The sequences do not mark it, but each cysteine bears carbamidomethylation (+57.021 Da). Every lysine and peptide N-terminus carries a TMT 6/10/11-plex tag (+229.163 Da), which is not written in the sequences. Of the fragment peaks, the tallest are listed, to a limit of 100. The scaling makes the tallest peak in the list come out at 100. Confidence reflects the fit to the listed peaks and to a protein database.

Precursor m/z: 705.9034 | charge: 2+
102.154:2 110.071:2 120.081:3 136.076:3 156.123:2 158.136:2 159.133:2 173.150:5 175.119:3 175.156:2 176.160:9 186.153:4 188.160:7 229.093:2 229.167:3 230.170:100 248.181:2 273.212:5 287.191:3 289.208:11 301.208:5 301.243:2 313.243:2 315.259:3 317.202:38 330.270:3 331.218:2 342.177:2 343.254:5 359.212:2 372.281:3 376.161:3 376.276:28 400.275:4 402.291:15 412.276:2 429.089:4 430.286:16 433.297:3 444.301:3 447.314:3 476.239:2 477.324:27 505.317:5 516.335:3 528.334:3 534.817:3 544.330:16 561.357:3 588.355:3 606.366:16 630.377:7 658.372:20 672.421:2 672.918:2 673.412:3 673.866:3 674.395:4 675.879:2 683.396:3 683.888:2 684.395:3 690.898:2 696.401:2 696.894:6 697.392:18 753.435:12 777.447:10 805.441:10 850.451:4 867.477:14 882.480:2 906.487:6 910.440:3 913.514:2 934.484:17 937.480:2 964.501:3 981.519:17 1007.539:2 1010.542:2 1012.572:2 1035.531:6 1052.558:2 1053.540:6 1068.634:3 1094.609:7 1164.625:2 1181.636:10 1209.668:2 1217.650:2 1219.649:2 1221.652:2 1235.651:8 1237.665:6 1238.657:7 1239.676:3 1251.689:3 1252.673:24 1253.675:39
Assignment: SINNFETK (0.99)
Modified residues: only the fixed ones; Calculated mass: 1409.7920 Da; Precursor error: +0.2 ppm; Intensity explained: 61%; Bond coverage: 7 of 7; Protein: Caspase-3 (Casp3, P55213); Organism: Rattus norvegicus; Observed mass: 1409.792 Da; Order not fixed by the main ion series: none
Peak identities:
  376.276 y1 +K
  477.324 y2 +T
  606.366 y3 +E
  753.435 y4 +F
  867.477 y5 +N
  981.519 y6 +N
  1094.609 y7 +I
  317.202 b1 +S
  430.286 b2 +I
  544.330 b3 +N
  658.372 b4 +N
  805.441 b5 +F
  934.484 b6 +E
  1035.531 b7 +T
  588.355 y3-H2O
  850.451 y5-NH3
  964.501 y6-NH3
  412.276 b2-H2O
  289.208 a1
  402.291 a2
  516.335 a3
  630.377 a4
  777.447 a5
  906.487 a6
  1007.539 a7
  696.894 parent-H2O^2
  697.392 parent-NH3^2
  229.093 NN internal
  342.177 INN internal
  376.161 NNF internal
  120.081 imm(F)
  230.170 tag ion

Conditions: Species sampled: Rattus norvegicus. The sample: strain: INS-1E; material: cell lysate; medium: Krebs-Ringer bicarbonate HEPES buffer; multiplexed conditions: high glucose 16.7 mM and low glucose 2.5 mM at 5, 30 and 60 min. Enzyme: trypsin. The spectra were recorded on LTQ Orbitrap Elite.